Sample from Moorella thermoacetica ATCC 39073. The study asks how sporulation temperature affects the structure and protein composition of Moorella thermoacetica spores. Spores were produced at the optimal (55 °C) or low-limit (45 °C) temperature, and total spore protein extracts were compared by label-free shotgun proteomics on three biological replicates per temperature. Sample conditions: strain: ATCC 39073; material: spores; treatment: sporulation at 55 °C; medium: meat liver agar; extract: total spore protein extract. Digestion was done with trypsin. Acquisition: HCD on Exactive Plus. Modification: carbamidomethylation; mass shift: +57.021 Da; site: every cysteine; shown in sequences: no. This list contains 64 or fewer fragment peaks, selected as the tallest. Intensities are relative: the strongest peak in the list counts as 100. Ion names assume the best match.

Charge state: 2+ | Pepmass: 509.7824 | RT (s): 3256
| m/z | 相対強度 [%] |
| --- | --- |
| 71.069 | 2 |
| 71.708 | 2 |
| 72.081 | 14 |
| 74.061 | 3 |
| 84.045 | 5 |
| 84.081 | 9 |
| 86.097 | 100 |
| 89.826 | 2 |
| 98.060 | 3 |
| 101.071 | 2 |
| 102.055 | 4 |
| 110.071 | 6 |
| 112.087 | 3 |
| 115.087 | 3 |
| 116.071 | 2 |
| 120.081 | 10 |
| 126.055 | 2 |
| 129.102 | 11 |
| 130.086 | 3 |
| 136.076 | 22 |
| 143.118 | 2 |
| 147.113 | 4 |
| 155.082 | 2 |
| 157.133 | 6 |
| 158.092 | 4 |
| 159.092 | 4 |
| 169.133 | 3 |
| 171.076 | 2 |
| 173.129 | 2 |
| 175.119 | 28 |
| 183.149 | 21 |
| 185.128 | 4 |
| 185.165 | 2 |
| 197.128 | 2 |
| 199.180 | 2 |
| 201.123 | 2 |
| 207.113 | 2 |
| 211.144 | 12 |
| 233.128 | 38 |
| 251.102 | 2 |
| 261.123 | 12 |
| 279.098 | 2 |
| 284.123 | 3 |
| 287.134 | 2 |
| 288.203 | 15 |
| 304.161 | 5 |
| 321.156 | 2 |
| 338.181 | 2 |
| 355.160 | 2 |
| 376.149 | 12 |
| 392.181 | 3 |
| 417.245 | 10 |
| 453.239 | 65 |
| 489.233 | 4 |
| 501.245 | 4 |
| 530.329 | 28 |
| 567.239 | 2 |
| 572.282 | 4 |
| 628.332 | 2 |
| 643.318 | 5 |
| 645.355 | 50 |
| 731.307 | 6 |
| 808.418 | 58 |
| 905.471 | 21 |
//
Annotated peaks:
* 175.119 = y1
* 304.161 = y2
* 417.245 = y3
* 530.329 = y4
* 645.355 = y5
* 808.418 = y6
* 905.471 = y7
* 453.239 = y7²⁺
* 211.144 = b2
* 489.233 = b4
* 158.092 = y1-NH3
* 287.134 = y2-NH3
* 628.332 = y5-NH3
* 183.149 = a2
* 233.128 = int(PY-CO)
* 251.102 = int(YD-CO)
* 261.123 = int(PY)
* 279.098 = int(YD)
* 376.149 = int(PYD)
* 392.181 = int(YDL)
* 84.045 = imm(E-H2O)
* 86.097 = imm(L/I)
* 102.055 = imm(E)
* 112.087 = imm(R-NH3)
* 136.076 = imm(Y)
ID: LPYDLLER (prob. 0.99)
PTMs: none
Theoretical neutral mass: 1017.5495 Da
Precursor error: +0.7 ppm
Neutral mass: 1017.550 Da
Stretches of unproven order: none